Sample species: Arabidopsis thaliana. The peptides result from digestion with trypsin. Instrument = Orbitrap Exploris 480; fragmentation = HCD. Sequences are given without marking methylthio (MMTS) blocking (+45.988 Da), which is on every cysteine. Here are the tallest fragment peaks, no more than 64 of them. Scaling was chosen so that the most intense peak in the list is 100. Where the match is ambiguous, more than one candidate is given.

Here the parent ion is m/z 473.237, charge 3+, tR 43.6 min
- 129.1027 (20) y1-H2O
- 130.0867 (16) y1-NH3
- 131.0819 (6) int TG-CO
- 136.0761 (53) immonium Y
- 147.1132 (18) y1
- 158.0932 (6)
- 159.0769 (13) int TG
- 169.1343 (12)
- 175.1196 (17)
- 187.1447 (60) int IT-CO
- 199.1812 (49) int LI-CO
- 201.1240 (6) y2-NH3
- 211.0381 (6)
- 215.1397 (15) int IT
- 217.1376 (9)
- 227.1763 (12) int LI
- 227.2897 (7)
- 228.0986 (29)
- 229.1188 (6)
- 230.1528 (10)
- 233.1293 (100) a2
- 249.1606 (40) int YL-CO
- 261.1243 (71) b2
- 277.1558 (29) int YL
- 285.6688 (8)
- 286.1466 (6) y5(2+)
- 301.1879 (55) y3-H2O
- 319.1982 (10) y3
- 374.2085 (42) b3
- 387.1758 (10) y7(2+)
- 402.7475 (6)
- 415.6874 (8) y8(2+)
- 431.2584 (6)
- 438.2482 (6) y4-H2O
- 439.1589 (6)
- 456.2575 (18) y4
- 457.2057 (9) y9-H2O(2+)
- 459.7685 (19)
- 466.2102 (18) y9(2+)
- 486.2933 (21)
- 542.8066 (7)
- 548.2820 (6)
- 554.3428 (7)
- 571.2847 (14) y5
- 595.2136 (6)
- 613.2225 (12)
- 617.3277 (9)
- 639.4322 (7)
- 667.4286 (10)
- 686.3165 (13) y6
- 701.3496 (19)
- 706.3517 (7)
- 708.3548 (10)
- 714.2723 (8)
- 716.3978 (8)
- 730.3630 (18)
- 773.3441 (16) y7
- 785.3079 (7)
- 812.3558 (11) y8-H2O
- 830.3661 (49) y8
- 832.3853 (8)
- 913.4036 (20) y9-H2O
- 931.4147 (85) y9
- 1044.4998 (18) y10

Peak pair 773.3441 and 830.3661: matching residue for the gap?
Spacing 57.0220 -> glycine (G), residue mass 57.0215.

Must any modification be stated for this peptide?
No modifications to list.

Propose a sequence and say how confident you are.
PYLITGSDDHTAK
Match confidence: 0.99

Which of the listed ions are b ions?
b2 and b3.

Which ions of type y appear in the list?
y1, y3, y4, y5, y6, y7, y8, y9 and y10.

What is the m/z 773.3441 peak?
m/z 773.3441 is y7: the last 7 residues (SDDHTAK), charge 1+.